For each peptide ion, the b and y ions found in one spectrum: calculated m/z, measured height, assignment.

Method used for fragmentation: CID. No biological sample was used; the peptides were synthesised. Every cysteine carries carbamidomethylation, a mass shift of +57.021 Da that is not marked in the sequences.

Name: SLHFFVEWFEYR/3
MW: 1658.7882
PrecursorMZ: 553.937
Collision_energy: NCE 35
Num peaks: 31
175.1190 2 y1
201.1234 1 b2
234.1161 1 y3^2+
243.1290 1 b4^2+
307.6503 34 y4^2+
338.1823 36 y2
366.1974 10 b6^2+
400.6899 94 y5^2+
430.7187 48 b7^2+
465.2112 12 y6^2+
467.2249 81 y3
485.2507 2 b4
514.7454 20 y7^2+
523.7584 80 b8^2+
588.2797 9 y8^2+
597.2925 59 b9^2+
614.2933 100 y4
632.3191 7 b5
661.8138 23 y9^2+
730.3433 2 y10^2+
731.3875 25 b6
743.3455 8 b11^2+
786.8853 1 y11^2+
800.3726 49 y5
860.4301 62 b7
929.4152 10 y6
1028.4836 1 y7
1046.5094 18 b8
1175.5520 1 y8
1193.5779 1 b9
1322.6205 1 y9

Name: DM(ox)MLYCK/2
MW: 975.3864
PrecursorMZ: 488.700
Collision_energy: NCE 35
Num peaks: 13
147.1128 6 y1
263.0696 44 b2
307.1435 19 y2
357.6693 3 y5^2+
394.1101 35 b3
431.1870 10 y6^2+
470.2068 79 y3
507.1942 24 b4
583.2908 44 y4
670.2575 9 b5
714.3314 100 y5
830.2881 18 b6
861.3668 1 y6

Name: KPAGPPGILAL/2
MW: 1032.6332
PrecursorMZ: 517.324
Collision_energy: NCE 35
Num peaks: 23
203.1390 22 y2
226.1368 3 b5^2+
226.1550 3 b2
274.6632 1 b6^2+
297.1921 4 b3
303.1739 1 b7^2+
316.2231 10 y3
354.2136 5 b4
359.7159 3 b8^2+
416.2580 24 b9^2+
429.3072 5 y4
451.7766 100 b10^2+
486.3286 3 y5
548.3191 1 b6
583.3813 2 y6
605.3406 2 b7
680.4341 3 y7
718.4246 32 b8
737.4556 4 y8
808.4927 3 y9
831.5087 61 b9
902.5458 20 b10
905.5455 1 y10

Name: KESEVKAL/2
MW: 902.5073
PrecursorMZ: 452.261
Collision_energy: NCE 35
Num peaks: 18
132.1019 7 y1
203.1390 46 y2
258.1448 14 b2
280.1761 1 y5^2+
287.1476 1 b5^2+
323.6921 1 y6^2+
331.2340 26 y3
345.1768 4 b3
351.1951 4 b6^2+
386.7136 82 b7^2+
430.3024 58 y4
474.2195 14 b4
559.3450 8 y5
573.2878 41 b5
646.3770 91 y6
701.3828 94 b6
772.4199 23 b7
775.4196 100 y7